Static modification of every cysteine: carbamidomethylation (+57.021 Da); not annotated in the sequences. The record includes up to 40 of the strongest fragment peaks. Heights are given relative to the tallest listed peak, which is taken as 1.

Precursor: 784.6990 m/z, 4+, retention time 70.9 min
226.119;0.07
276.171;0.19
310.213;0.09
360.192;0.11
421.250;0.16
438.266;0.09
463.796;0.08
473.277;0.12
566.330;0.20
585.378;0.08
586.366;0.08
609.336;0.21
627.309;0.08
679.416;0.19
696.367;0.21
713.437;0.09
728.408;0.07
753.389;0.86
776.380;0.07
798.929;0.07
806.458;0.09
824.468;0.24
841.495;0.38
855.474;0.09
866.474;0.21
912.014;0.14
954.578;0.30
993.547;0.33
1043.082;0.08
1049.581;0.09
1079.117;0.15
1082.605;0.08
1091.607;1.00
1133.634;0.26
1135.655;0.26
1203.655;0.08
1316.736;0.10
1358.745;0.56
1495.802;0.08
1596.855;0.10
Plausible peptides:
1. FKPLVQQIPVYLITHPQPGLLGSGTYLR, confident, 99%
PTMs: none; Molecular formula: C149H235N37O37; Calculated monoisotopic mass: 3134.7645 Da; Intensity explained: 94%; Bonds covered: 18 of 27; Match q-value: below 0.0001; Protein match: Glucokinase (glk, Q7N6Y0); Position in protein: 287-314; Measured neutral mass: 3134.767 Da; Residues whose order the peaks leave open: F1-K2, P3-V5, P16-Q17, P18-G19, G24-R28
Marked peaks: {"int(PQ)": 226.119, "b2": 276.171, "int(PLV)": 310.213, "int(PVY)": 360.192, "b7^2+": 421.250, "int(PLVQ)": 438.266, "int(IPVY)": 473.277, "int(PLVQQ)": 566.330, "b5": 585.378, "int(PVYLI)": 586.366, "y5": 609.336, "int(PLVQQI)": 679.416, "y6": 696.367, "b6": 713.437, "y7": 753.389, "y15^2+": 798.929, "b7-NH3": 824.468, "b7": 841.495, "y16^2+": 855.474, "y8": 866.474, "y17^2+": 912.014, "b8": 954.578, "y18^2+": 993.547, "y19^2+": 1043.082, "b19^2+": 1079.117, "y20-H2O^2+": 1082.605, "y20^2+": 1091.607, "y11": 1133.634, "b20^2+": 1135.655, "y22-NH3^2+": 1203.655, "y24-H2O^2+": 1316.736, "y13": 1358.745, "y14": 1495.802, "y15": 1596.855}

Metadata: Sample source (organism): Photorhabdus laumondii. The digest was prepared with trypsin. MS used: Q Exactive.